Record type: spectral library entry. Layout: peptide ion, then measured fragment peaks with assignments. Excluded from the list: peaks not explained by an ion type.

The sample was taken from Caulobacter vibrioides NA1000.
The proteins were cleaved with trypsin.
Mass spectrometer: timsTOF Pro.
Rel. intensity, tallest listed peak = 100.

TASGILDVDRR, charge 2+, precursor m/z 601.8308
317.146	1	b4
331.219	7	y2
402.237	2	a5
430.231	1	b5
515.786	2	y9 2+
528.290	1	y4-NH3
543.316	1	b6
545.314	4	y4
643.316	2	y5-NH3
660.342	1	y5
756.400	2	y6-NH3
773.425	2	y6
926.504	1	y8-NH3
943.534	2	y8
1013.541	2	y9-NH3
1028.532	1	b10
1101.604	1	y10
1202.650	100	parent
Posterior probability: 0.99

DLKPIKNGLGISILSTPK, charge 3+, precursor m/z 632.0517
244.163	14	y2
339.237	12	LKP internal
345.212	13	y3
414.234	13	y4-H2O
432.244	16	y4
453.284	10	PIKN internal
510.307	19	PIKNG internal
545.328	48	y5
575.353	11	b11 2+
623.388	18	PIKNGL internal
658.415	23	y6
745.444	61	y7
858.532	37	y8
866.518	16	b8
915.550	60	y9
1036.615	16	b10
1132.683	27	b11-NH3
1327.796	41	y13
1440.877	14	y14
1519.902	29	y15-H2O
1537.932	100	y15
1666.030	44	y16
1894.141	75	parent
Posterior probability: 0.99

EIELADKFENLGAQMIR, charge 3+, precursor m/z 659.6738
215.138	12	a2
225.121	2	b2-H2O
243.133	4	b2
244.128	2	DK internal
288.204	3	y2
354.166	10	b3-H2O
372.178	9	b3
419.243	13	y3
428.253	2	LADK internal
462.233	3	ADKF internal
467.250	9	b4-H2O
520.241	2	DKFE internal
530.276	4	y4-NH3
538.284	6	b5-H2O
547.302	23	y4
556.299	5	b5
618.338	21	y5
653.853	8	y11 2+
675.361	100	y6
738.373	3	y13-NH3 2+
738.874	4	y13-NH3 2+ isotope
788.447	16	y7
794.913	2	y14-NH3 2+
859.439	8	y15-NH3 2+
902.488	14	y8
1031.532	16	y9
1057.516	5	b9-H2O
1075.533	3	b9
1171.568	8	b10-H2O
1178.600	9	y10
1189.574	5	b10
1306.700	11	y11
1421.722	13	y12
1492.760	31	y13
1587.819	5	y14-H2O
1605.845	26	y14
1716.872	9	y15-H2O
1734.887	50	y15
Posterior probability: 0.99